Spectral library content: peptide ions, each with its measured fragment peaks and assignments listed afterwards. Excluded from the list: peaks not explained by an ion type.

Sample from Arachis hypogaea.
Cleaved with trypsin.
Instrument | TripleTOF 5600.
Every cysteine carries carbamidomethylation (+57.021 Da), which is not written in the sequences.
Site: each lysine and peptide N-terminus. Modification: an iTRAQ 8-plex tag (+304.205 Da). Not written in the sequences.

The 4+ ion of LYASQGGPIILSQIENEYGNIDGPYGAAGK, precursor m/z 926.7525
136.076 29 immonium Y
155.082 17 internal GP
216.098 28 internal SQ
244.093 17 internal EN
305.209 22 whole tag
418.294 98 b1+
451.314 31 y1+
508.336 100 y2+
579.376 90 y3+
581.357 67 b2+
650.407 30 y4+
652.391 67 b3+
707.427 61 y5+
739.420 18 b4+
867.497 32 b5+
924.507 38 b6+
967.555 22 y7+
981.533 16 b7+
1024.560 25 y8+
1078.575 27 b8+
1139.606 25 y9+
1191.664 99 b9+
1304.738 42 b10+
Assignment confidence: 0.99

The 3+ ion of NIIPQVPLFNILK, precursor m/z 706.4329
211.144 22 internal IP
226.117 38 internal PQ
419.252 79 b1+
451.316 54 y1+
472.255 15 internal PLFN
504.337 23 a2+
532.338 100 b2+
564.406 28 y2+
645.433 69 b3+
842.535 11 a5+
870.528 25 b5+
969.605 11 b6+
1148.724 18 y7+
Assignment confidence: 0.99

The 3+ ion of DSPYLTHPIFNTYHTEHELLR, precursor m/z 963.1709
110.073 94 immonium H
175.122 34 y1+
420.244 87 b1+
489.258 34 b2-H2O+
507.271 65 b2+
667.389 76 y5+
767.398 100 b4+
796.447 41 y6+
880.464 67 b5+
885.452 34 y14++
981.520 81 b6+
1034.524 51 y8+
1118.581 26 b7+
1197.616 57 y9+
1298.635 28 y10+
1412.702 37 y11+
Assignment confidence: 0.99

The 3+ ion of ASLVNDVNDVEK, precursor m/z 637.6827
329.145 16 internal VND
376.250 54 b1+
451.314 100 y1+
463.289 12 b2+
580.365 28 y2+
675.440 15 b4+
679.421 16 y3+
904.495 34 b6+
908.502 22 y5+
1003.575 11 b7+
Assignment confidence: 0.99